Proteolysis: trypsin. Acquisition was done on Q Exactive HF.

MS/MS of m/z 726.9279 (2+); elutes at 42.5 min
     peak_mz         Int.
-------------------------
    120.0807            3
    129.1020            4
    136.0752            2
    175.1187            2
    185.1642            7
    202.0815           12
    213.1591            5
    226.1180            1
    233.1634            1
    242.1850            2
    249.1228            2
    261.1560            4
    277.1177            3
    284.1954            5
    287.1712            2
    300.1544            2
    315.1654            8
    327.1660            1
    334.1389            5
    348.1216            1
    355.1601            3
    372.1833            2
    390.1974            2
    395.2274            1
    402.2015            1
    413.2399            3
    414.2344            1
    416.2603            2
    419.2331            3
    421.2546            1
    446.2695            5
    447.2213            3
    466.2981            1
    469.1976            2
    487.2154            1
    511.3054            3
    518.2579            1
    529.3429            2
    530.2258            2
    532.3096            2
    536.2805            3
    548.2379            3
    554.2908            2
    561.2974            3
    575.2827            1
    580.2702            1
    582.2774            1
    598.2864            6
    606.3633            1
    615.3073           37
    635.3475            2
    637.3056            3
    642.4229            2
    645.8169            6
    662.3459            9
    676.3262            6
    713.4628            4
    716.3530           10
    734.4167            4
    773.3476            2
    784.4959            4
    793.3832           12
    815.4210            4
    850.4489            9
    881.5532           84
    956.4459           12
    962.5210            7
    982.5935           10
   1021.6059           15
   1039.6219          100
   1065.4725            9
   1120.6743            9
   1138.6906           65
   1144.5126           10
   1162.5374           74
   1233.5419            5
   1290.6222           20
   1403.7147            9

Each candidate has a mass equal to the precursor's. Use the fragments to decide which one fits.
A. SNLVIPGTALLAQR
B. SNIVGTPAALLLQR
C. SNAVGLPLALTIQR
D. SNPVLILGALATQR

Chosen: B (SNIVGTPAALLLQR). For the b and y ions, the match counts are 6 for A, 13 for B, 4 for C and 2 for D.

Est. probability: 99%
Fragment assignments:
- 175.1187: y1
- 416.2603: y3
- 529.3429: y4
- 642.4229: y5
- 713.4628: y6
- 784.4959: y7
- 881.5532: y8
- 982.5935: y9
- 1039.6219: y10
- 1138.6906: y11
- 202.0815: b2
- 315.1654: b3
- 414.2344: b4
- 1021.6059: y10-18
- 511.3054: y10-18(2+)
- 1120.6743: y11-18
- 554.2908: b6-18
- 287.1712: a3
- 185.1642: int. IV-28
- 213.1591: int. IV
- 327.1660: int. GTPA
- 466.2981: int. PAALL